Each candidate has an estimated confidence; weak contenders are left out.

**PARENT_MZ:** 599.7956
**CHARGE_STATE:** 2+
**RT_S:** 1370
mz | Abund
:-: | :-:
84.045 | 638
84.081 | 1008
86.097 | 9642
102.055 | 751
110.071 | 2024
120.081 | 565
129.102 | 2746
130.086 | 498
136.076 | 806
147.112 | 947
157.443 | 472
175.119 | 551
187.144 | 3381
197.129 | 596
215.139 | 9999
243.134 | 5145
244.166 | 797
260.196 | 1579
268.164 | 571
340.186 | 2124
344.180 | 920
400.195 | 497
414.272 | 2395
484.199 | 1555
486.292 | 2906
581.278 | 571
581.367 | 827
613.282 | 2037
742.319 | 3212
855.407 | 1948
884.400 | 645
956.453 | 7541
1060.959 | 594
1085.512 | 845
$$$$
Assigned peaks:
147.112,y(1)
613.282,y(5)
742.319,y(6)
855.407,y(7)
956.453,y(8)
243.134,b(2)
344.180,b(3)
129.102,y(1)-H2O
130.086,y(1)-NH3
215.139,a(2)
84.045,imm E-H2O
84.081,imm K-NH3
86.097,imm L/I
102.055,imm E
136.076,imm Y
Best match: LETLESYSEK (99%)
Mods: none | Chemical formula: C52H83N11O21 | Monoisotopic mass: 1197.5765 Da | Precursor error: +0.1 ppm | Share of listed intensity explained: 67% | Backbone bonds with an ion: 5 of 9 | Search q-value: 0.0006 | From protein: Helicase SKI2W (NEZAVI_LOCUS5594, A0A9P0H1B6) | Species: Nezara viridula | Observed mass: 1197.577 Da | Residues the ladder does not order: L1-E2, S6-E9

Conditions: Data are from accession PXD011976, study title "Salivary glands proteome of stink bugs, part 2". The origin of the sample is Nezara viridula. Sample details: material: salivary glands; sex and stage: mature female; extract: soluble protein extract, trypsin digest. Digestion protease: trypsin. Acquired on Q Exactive Plus.